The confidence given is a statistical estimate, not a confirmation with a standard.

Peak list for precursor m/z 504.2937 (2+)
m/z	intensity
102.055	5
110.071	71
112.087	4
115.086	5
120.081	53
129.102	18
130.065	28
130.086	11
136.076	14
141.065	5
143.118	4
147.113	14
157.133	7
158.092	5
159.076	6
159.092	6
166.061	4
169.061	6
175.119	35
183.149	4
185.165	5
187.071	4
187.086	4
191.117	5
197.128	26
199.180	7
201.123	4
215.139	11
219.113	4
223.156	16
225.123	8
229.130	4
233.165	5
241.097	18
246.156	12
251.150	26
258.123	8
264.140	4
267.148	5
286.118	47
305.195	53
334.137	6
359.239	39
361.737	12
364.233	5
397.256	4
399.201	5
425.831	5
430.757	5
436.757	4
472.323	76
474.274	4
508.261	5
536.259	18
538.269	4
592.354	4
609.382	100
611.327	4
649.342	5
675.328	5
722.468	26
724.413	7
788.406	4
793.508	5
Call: (+27.99)-WALHILAR, probability 90%
PTMs: formylation on the N-terminus; Calculated mass: 1006.5712 Da; Error: +1.6 ppm; Matched intensity: 63%; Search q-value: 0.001; Protein match: Importin-7 (IPO7, O95373); Organism: Homo sapiens; Precursor neutral mass: 1006.573 Da; Order not fixed by the main ion series: none
Peak assignments:
102.055	5	?
110.071	71	H immonium
112.087	4	R-NH3 immonium
115.086	5	?
120.081	53	?
129.102	18	?
130.065	28	?
130.086	11	?
136.076	14	?
141.065	5	?
143.118	4	?
147.113	14	?
157.133	7	?
158.092	5	y1-NH3
159.076	6	?
159.092	6	W immonium
166.061	4	?
169.061	6	?
175.119	35	y1
183.149	4	?
185.165	5	?
187.071	4	?
187.086	4	a1
191.117	5	?
197.128	26	?
199.180	7	?
201.123	4	?
215.139	11	?
219.113	4	?
223.156	16	int(LH-CO)
225.123	8	?
229.130	4	y2-NH3
233.165	5	?
241.097	18	?
246.156	12	y2
251.150	26	int(LH)
258.123	8	a2
264.140	4	?
267.148	5	?
286.118	47	b2
305.195	53	y5^2
334.137	6	?
359.239	39	y3
361.737	12	y6^2
364.233	5	int(LHI)
397.256	4	y7^2
399.201	5	b3
425.831	5	?
430.757	5	?
436.757	4	?
472.323	76	y4
474.274	4	?
508.261	5	?
536.259	18	b4
538.269	4	?
592.354	4	y5-NH3
609.382	100	y5
611.327	4	?
649.342	5	b5
675.328	5	?
722.468	26	y6
724.413	7	?
788.406	4	?
793.508	5	y7

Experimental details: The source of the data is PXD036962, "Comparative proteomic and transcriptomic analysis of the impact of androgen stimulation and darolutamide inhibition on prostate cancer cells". Organism of origin: Homo sapiens. Sample details: strain: VCaP; material: prostate cancer cell line. The digest was prepared with trypsin. For these measurements the instrument was Q Exactive Plus and fragmentation was done by HCD.